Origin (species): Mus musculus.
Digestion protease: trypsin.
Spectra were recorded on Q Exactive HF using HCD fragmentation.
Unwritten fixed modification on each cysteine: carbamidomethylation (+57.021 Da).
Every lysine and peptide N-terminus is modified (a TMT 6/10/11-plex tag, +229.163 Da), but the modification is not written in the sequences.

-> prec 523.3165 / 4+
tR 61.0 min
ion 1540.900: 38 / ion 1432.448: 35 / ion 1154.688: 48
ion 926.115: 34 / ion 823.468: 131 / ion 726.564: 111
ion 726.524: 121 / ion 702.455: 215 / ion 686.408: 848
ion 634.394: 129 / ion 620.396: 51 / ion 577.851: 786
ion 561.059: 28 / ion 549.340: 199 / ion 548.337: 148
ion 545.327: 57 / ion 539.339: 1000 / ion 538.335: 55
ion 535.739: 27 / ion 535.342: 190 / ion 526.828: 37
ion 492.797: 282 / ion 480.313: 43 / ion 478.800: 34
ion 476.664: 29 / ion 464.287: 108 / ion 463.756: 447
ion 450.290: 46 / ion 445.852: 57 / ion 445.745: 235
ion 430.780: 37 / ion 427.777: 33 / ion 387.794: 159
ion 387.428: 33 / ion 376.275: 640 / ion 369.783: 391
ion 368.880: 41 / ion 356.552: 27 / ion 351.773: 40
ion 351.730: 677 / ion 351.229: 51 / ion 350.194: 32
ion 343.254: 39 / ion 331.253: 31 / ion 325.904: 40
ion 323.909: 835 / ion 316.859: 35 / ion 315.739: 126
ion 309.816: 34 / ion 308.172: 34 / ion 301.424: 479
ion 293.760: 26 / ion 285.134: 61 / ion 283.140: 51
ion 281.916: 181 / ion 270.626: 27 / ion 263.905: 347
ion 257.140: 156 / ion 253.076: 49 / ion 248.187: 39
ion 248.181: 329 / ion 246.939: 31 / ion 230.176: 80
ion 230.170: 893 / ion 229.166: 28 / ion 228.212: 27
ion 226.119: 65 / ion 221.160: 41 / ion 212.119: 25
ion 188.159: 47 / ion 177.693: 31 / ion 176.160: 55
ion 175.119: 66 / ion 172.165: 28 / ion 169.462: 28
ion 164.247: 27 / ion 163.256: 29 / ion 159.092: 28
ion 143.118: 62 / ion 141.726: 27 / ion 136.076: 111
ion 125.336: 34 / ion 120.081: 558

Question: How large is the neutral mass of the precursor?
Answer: 2089.237 Da, where the mass equals 4 times (m/z − 1.00728).

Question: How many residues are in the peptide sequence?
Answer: 12 residues in total.

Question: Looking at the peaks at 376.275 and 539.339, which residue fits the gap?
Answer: Observed difference: 163.064. Matching residue: tyrosine (Y). Residue mass: 163.063.

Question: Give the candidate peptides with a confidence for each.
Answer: KDPQGLGLHFYK
Est. probability: 99%

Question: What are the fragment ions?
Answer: 376.28: y1, 539.34: y2, 686.41: y3, 823.47: y4, 702.46: b2, 351.73: b2²⁺, 464.29: b4²⁺, 492.80: b5²⁺, 549.34: b6²⁺, 1154.69: b7, 577.85: b7²⁺, 634.39: b8²⁺, 226.12: int(PQ), 257.14: int(HF-CO), 283.14: int(PQG), 285.13: int(HF), 308.17: int(GLH), 120.08: immonium F, 136.08: immonium Y, 230.17: cleaved tag

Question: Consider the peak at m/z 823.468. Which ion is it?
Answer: At m/z 823.468: y4, corresponding to the last 4 residues (HFYK), charge 1+.

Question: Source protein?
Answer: Nuclear pore complex protein Nup155 (Nup155, Q99P88), residues 940 to 951.

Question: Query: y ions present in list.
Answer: y1, y2, y3 and y4.